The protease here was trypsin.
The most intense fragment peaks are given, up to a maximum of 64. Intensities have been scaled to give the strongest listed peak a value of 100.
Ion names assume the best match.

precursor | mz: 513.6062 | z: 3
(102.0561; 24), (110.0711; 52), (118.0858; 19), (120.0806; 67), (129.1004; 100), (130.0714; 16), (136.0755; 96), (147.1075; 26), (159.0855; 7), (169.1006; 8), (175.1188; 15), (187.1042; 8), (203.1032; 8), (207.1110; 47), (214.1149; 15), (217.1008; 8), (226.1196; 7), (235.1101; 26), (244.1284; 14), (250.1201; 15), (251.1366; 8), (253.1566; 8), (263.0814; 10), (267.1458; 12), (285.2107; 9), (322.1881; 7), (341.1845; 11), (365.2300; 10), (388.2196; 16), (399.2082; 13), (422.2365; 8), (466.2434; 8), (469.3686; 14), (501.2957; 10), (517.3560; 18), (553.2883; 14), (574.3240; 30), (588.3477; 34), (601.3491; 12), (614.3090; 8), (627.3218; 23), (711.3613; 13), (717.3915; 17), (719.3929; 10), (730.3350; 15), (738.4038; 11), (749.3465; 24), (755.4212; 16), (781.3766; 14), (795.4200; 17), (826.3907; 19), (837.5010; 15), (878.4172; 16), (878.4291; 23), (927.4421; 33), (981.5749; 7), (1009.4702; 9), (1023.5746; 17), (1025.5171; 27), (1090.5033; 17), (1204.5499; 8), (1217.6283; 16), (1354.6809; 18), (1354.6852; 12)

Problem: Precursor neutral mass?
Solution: It comes to 1537.797 Da, via (m/z − 1.00728) × 3.

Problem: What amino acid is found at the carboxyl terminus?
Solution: That is arginine (R).

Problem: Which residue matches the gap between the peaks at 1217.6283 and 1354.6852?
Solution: The spacing comes out at 137.0569. That corresponds to histidine (H), residue mass 137.0589.

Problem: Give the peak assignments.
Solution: 175.1188 is y_1, 399.2082 is y_3, 627.3218 is y_5, 755.4212 is y_6, 1217.6283 is y_10, 1354.6852 is y_11, 322.1881 is b_3, 110.0711 is imm. H, 120.0806 is imm. F

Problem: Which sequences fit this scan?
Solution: ALHFDTVKDIHSR
Chance of being right: 0.99

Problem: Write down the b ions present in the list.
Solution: b3.

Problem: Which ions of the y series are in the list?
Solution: y1, y3, y5, y6, y10 and y11.

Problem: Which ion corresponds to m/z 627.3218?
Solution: m/z 627.3218 corresponds to y_5, i.e. the last 5 residues (DIHSR), charge 1+.